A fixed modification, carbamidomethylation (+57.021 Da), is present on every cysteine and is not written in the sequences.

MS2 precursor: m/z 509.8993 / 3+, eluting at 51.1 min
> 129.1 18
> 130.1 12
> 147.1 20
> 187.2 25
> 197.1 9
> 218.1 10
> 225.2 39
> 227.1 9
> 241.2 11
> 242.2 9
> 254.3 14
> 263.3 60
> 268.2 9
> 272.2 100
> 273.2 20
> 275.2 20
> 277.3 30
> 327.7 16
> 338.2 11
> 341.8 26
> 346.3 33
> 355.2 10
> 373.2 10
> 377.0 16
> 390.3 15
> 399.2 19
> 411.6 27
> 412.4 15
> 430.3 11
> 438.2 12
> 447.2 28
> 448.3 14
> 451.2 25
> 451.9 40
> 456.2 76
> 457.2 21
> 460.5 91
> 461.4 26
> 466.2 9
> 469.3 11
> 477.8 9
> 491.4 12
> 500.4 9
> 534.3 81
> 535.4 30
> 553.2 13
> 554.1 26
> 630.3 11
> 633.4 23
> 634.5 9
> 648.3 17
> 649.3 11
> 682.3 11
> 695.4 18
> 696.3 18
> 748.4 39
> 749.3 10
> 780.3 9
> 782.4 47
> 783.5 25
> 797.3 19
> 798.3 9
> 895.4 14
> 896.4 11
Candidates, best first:
1. TRDT(ph)PEDVSTAGAK - low
2. T(ph)RDTPEDVSTAGAK - very low
Species: Saccharomyces cerevisiae | Neutral mass: 1526.676 Da
Fragment annotation, taking the likeliest candidate: 129.1 y1-H2O, 147.1 y1, 187.2 b3 2+, 218.1 y2, 275.2 y3, 277.3 b5-H3PO4 2+, 341.8 b6-H3PO4 2+, 346.3 y4, 355.2 b3-H2O, 373.2 b3, 399.2 b7-H3PO4 2+, 430.3 y5-NH3 or y9-H2O 2+, 447.2 y5, 456.2 b4-H3PO4, 457.2 b4-H3PO4 isotope, 534.3 y6, 535.4 y6 isotope, 553.2 b5-H3PO4, 554.1 b4, 633.4 y7, 634.5 y7 isotope, 682.3 b6-H3PO4 or b13-H2O 2+, 748.4 y8, 749.3 y8 isotope, 780.3 b6, 797.3 b7-H3PO4, 798.3 b7-H3PO4 isotope, 895.4 b7

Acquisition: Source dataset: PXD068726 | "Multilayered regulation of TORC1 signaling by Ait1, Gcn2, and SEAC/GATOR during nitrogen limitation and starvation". Organism: Saccharomyces cerevisiae. Proteins reduced/alkylated (TCEP, iodoacetamide), digested with LysC then trypsin, C18 desalted, phosphopeptides enriched with Ti(IV)-IMAC (flow-through kept for total protein); label-free LC-MS/MS on Orbitrap Fusion Lumos. Proteolytic enzyme: trypsin. The mass spectrometer used for acquisition was Orbitrap Fusion Lumos. Fragments were measured at unit resolution, so match them within 0.5 m/z.